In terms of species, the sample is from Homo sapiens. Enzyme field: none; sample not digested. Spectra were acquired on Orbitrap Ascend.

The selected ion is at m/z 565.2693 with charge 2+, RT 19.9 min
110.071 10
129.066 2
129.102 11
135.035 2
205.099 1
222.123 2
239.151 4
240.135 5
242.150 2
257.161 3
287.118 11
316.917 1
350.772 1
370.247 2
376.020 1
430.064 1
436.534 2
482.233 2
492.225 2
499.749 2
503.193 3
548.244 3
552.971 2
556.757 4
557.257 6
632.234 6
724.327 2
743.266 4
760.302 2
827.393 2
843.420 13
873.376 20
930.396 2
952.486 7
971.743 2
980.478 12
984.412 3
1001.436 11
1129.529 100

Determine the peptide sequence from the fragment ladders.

Taking the precursor at m/z 565.2693 with its charge of 2+, we get a neutral mass of 1128.524 Da.

y series, read from the C-terminus, beginning at water plus a proton (19.018):
y2 287.118: +268.100 = a gap that may be H + M (this step gives no order)
y4 503.193: +216.075 = a gap that may be C + L/I, or D + T, or E + S (this step gives no order)
y5 632.234: +129.041 = E
y7 873.376: +241.142 = a gap that may be L/I + Q (this step gives no order)
y8 1001.436: +128.060 = Q
MH+ minus the last y ion: 128.10 = K

The b series is read from the N-terminus and starts from a proton (1.007):
b2 257.161: +256.154 = a gap that may be K + Q (this step gives no order)
b3 370.247: +113.086 = L/I
b? 843.420: +473.173 = a gap, left open
b? 980.478: +137.058 = H
Spacing between the final b ion and MH+ minus water: 131.04 = M

b 370.247 plus y 632.234 differs from the neutral mass plus two protons by 128.06 = Q

Reading, N- to C-terminus: KQLQE(216.075 Da)HM (unresolved stretches are given as masses). L is written for L/I.

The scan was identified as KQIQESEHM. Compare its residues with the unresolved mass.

SE weighs 216.075, for the gap of 216.075.
Whole peptide: calculated 1128.523 Da, measured 1128.524.

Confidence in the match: confident
Ion assignments: 110.07 [H immonium] | 239.15 [b_2-H2O] | 240.14 [b_2-NH3] | 242.15 [internal QI] | 257.16 [b_2] | 287.12 [y_2] | 370.25 [b_3] | 482.23 [b_8-NH3++] | 503.19 [y_4] | 556.76 [prec-NH3++] | 632.23 [y_5] | 743.27 [y_6-NH3] | 843.42 [b_7] | 873.38 [y_7] | 952.49 [a_8] | 980.48 [b_8] | 984.41 [y_8-NH3] | 1001.44 [y_8] | 1129.53 [prec]